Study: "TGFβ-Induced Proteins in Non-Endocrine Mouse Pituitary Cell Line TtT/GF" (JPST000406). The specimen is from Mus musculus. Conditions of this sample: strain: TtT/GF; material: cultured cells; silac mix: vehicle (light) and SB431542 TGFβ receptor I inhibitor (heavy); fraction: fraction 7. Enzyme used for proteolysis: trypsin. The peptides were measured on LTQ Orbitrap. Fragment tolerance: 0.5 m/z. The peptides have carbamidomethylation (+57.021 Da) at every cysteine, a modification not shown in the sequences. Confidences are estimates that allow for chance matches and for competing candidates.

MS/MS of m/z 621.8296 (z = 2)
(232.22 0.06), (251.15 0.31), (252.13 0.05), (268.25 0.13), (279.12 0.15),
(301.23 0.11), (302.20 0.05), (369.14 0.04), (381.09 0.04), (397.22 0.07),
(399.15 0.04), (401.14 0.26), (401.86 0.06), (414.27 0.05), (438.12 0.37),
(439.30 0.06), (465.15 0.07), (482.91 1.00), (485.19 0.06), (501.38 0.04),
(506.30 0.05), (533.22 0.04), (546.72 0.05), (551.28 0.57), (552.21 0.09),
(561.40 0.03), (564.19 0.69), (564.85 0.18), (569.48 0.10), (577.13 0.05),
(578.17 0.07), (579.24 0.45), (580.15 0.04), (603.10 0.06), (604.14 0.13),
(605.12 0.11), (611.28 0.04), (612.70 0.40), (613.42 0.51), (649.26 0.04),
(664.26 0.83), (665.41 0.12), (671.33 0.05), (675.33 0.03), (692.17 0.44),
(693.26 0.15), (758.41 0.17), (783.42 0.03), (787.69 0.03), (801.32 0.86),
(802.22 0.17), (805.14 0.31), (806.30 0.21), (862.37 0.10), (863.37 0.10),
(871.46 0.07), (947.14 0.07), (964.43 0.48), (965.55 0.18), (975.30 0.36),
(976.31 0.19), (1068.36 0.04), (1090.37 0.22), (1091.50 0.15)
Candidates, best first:
* DYYHILGIDK(+6.02) - 99%
PTMs: a heavy SILAC label on K10; Theoretical neutral mass: 1241.6388 Da; Intensity explained: 74%; Bonds covered: 9 of 9; Source protein: DnaJ homolog subfamily B member 4 (Dnajb4, Q9D832); Location: 4-13; Taxon: Mus musculus; Observed mass: 1241.645 Da; Residues whose order the peaks leave open: none
Interpreted peaks:
- b2, 279.12
- y3, 381.09
- y7^2, 401.14
- y4, 438.12
- y4 isotope, 439.30
- y8^2, 482.91
- y5-H2O, 533.22
- y5, 551.28
- y5 isotope, 552.21
- y9^2, 564.19
- b4, 579.24
- b4 isotope, 580.15
- p-H2O^2, 612.70
- y6, 664.26
- y6 isotope, 665.41
- b5, 692.17
- b5 isotope, 693.26
- y7-H2O, 783.42
- y7, 801.32
- y7 isotope, 802.22
- b6, 805.14
- b6 isotope, 806.30
- b7, 862.37
- y8, 964.43
- y8 isotope, 965.55
- b8, 975.30
- b8 isotope, 976.31
- b9, 1090.37
- b9 isotope, 1091.50